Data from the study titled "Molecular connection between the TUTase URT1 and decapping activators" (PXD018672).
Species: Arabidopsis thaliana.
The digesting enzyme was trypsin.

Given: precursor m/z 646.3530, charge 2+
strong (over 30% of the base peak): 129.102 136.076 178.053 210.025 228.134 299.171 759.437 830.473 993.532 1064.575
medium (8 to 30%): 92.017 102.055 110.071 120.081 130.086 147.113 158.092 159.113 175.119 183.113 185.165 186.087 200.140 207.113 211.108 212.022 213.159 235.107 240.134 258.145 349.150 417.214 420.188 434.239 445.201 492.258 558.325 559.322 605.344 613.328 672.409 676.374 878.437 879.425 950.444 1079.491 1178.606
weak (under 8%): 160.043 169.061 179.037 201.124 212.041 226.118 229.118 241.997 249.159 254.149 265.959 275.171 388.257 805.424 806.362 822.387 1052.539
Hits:
  INAYASLGNLQK (prob. 0.99)
Molecular formula: C57H94N16O18; Intensity explained: 53%; Bonds covered: 10 of 11; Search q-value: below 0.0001
Interpreted peaks: {"b_2": 228.13, "y_8": 830.47, "b_3": 299.17, "y_1-H2O": 129.10, "y_7": 759.44, "immonium Y": 136.08, "y_9": 993.53, "y_10": 1064.58, "y_5": 559.32, "y_1": 147.11, "y_6": 672.41, "a_2": 200.14, "internal NAY": 349.15, "internal AY-CO": 207.11, "internal NA": 186.09, "y_1-NH3": 130.09, "internal SL-H2O": 183.11, "y_2-NH3": 258.15, "internal NAYA": 420.19, "internal NA-CO": 158.09, "internal AY": 235.11, "b_2-NH3": 211.11, "y_11": 1178.61, "internal SL": 201.12, "y_2": 275.17, "y_3": 388.26}